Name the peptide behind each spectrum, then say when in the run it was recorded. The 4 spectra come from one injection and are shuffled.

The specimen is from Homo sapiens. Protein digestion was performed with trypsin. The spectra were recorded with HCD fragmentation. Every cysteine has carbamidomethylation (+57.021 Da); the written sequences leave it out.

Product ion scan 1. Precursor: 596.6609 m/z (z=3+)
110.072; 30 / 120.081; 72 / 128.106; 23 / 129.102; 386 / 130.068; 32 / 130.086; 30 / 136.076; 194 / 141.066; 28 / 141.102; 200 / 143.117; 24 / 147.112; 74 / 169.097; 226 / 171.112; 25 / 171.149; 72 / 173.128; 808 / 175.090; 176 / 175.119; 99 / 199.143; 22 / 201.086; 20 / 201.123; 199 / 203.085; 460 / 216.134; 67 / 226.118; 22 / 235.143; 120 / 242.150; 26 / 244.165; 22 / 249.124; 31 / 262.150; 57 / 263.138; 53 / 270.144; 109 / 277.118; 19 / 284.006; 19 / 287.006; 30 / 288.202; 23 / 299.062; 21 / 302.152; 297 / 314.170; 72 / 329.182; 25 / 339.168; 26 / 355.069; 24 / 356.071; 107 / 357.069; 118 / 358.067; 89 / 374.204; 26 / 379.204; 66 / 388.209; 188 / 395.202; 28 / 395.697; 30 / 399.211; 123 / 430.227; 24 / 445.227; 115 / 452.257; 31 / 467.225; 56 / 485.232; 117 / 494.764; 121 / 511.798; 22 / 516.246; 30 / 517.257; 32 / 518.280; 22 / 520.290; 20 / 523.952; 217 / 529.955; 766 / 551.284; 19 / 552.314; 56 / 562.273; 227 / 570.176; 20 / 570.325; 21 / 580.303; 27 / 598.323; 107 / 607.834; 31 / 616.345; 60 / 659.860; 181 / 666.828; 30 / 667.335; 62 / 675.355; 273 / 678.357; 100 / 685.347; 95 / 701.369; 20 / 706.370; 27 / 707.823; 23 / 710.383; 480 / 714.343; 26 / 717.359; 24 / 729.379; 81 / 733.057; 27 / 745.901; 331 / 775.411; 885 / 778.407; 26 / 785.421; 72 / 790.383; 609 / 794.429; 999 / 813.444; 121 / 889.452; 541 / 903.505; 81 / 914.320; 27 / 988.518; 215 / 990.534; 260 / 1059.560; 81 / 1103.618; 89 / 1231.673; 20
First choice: TVPATSQLSKPGTTMLR - secure, 99%
Peak labels: 794.429 is y15++; 775.411 is y7; 173.128 is a2; 529.955 is y15+++; 710.383 is y13++; 745.901 is y14++; 990.534 is y9; 169.097 is internal PA; 141.102 is internal PA-CO; 201.123 is b2; 388.209 is y7++; 659.860 is y12++; 485.232 is internal PATSQ; 270.144 is internal PAT; 678.357 is y6; 175.119 is y1; 685.347 is b7; 1103.618 is y10; 903.505 is y8; 785.421 is y15-H2O++; 216.134 is internal SK; 379.204 is y7-H2O++; 667.335 is b7-H2O; 616.345 is y11++; 552.314 is y10++; 452.257 is y8++; 607.834 is y11-NH3++; 242.150 is internal QL; 329.182 is internal SQL; 430.227 is internal TSQL; 288.202 is y2; 701.369 is y13-H2O++; 520.290 is y4; 1231.673 is y11
Retention time: 33.3 min

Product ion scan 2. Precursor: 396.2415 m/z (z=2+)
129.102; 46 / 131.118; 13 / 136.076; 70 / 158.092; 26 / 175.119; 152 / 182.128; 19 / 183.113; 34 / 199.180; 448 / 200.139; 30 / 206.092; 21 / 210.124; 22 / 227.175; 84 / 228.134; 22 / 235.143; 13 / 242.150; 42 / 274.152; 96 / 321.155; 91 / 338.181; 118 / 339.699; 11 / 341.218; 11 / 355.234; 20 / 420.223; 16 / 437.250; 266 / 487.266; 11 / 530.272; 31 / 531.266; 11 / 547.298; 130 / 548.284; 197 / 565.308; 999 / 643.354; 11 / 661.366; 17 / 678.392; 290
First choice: LLQVYR - secure, 99%
Peak labels: 565.308 is y4; 199.180 is a2; 678.392 is y5; 437.250 is y3; 548.284 is y4-NH3; 175.119 is y1; 547.298 is y4-H2O; 338.181 is y2; 321.155 is y2-NH3; 227.175 is b2; 136.076 is immonium Y; 242.150 is internal LQ; 200.139 is internal QV-CO; 158.092 is y1-NH3; 228.134 is internal QV; 355.234 is b3; 661.366 is y5-NH3; 420.223 is y3-NH3; 341.218 is internal LQV; 339.699 is y5++
Retention time: 31.1 min

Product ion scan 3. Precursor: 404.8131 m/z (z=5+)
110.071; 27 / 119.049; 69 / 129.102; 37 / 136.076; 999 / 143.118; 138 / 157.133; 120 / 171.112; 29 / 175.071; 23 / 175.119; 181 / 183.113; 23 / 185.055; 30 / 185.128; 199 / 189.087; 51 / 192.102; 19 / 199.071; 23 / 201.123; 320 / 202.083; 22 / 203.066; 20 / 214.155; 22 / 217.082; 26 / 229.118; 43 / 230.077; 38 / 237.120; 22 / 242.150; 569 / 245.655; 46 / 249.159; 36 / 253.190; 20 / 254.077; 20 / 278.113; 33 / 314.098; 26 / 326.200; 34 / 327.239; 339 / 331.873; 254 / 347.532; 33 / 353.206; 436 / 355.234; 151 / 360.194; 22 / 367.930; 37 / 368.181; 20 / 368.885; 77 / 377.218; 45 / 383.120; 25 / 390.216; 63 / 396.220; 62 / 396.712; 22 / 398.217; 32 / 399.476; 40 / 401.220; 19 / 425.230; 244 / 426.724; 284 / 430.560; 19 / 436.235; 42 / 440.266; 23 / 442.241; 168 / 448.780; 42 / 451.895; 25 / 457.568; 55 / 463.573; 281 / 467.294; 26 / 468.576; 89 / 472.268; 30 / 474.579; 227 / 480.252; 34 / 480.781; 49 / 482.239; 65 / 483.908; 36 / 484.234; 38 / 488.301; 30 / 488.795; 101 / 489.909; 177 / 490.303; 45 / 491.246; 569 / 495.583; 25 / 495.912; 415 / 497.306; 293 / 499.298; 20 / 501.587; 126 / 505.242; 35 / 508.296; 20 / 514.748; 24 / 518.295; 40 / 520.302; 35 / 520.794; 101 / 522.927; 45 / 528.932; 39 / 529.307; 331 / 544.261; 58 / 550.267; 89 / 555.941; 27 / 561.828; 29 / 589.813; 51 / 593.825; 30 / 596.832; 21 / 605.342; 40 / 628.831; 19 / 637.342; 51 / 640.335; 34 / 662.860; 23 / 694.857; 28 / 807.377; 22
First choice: IAGLYNDSEPPRKTM(+15.99)RR - secure, 99%
Peak labels: 136.076 is immonium Y; 242.150 is b3; 353.206 is y8+++; 327.239 is a4; 529.307 is y8++; 497.306 is y8-CH4SO++; 463.573 is y11+++; 425.230 is y10+++; 185.128 is b2; 175.119 is y1; 355.234 is b4; 143.118 is internal GL-CO; 501.587 is y12+++; 157.133 is a2; 520.794 is y8-NH3++; 396.220 is y9+++; 637.342 is y10++; 189.087 is internal SE-CO; 480.781 is y7++; 490.303 is a5; 448.780 is y7-CH4SO++; 518.295 is b5; 605.342 is y10-CH4SO++; 230.077 is internal ND; 520.302 is y8-H2O++; 480.252 is internal EPPR; 278.113 is internal YN; 185.055 is internal DS-H2O; 593.825 is y9++; 472.268 is y7-NH3++; 561.828 is y9-CH4SO++; 171.112 is internal GL; 694.857 is y11++; 555.941 is y13+++; 217.082 is internal SE; 175.071 is internal DS-CO; 199.071 is internal SE-H2O; 662.860 is y11-CH4SO++; 214.155 is a3; 202.083 is internal ND-CO; 203.066 is internal DS; 628.831 is y10-NH3++
Retention time: 25.5 min

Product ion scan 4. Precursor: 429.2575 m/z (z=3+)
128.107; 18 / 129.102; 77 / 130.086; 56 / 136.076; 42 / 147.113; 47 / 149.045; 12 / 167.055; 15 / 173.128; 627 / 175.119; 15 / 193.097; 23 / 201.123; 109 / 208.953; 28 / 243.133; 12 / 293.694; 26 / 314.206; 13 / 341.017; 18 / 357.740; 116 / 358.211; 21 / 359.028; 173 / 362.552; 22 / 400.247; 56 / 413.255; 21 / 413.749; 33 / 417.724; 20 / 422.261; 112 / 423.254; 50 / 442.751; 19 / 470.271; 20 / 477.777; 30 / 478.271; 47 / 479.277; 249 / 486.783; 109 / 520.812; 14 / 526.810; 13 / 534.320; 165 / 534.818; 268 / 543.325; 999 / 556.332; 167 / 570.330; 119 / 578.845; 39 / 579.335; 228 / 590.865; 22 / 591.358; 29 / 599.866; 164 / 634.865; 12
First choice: SLLEERRIAAK - secure, 99%
Peak labels: 543.325 is y9++; 173.128 is a2; 534.320 is y9-H2O++; 599.866 is y10++; 570.330 is b10++; 357.740 is y6++; 422.261 is y7++; 201.123 is b2; 486.783 is y8++; 129.102 is y1-H2O; 130.086 is y1-NH3; 400.247 is y10+++; 423.254 is parent-H2O+++; 478.271 is y8-NH3++; 147.113 is y1; 413.749 is y7-NH3++; 477.777 is y8-H2O++; 591.358 is y10-NH3++; 590.865 is y10-H2O++; 362.552 is y9+++; 413.255 is y7-H2O++; 442.751 is b7++; 314.206 is b3; 243.133 is internal LE
Retention time: 27.4 min